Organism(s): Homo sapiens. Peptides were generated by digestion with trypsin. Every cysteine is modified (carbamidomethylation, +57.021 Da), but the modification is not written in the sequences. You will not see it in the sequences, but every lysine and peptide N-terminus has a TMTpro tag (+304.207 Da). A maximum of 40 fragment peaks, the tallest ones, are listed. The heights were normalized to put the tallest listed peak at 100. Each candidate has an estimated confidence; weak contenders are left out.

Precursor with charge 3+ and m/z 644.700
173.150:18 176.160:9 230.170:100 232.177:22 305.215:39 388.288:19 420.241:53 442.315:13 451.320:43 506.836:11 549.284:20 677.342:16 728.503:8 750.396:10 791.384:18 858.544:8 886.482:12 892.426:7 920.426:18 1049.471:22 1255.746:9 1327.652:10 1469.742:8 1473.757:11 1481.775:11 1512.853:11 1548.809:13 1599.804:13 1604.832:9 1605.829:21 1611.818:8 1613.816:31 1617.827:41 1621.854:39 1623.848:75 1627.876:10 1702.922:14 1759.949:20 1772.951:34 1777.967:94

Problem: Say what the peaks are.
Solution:
m/z 305.215: whole tag
m/z 420.241: b1
m/z 442.315: y2++
m/z 451.320: y1
m/z 506.836: y3++
m/z 549.284: b2
m/z 677.342: b3
m/z 791.384: b4
m/z 920.426: b5
m/z 1049.471: b6
m/z 1255.746: y5
m/z 1481.775: b7
m/z 1512.853: y7

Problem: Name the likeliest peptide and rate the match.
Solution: DEQNEEKK
Confidence: secure
Not ruled out: none

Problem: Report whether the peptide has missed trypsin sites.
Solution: After K7; 1 in total.

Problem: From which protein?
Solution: Myosin-10 (MYH10, P35580), residues 1584 to 1591.

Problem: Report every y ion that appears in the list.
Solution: y1, y2, y3, y5 and y7.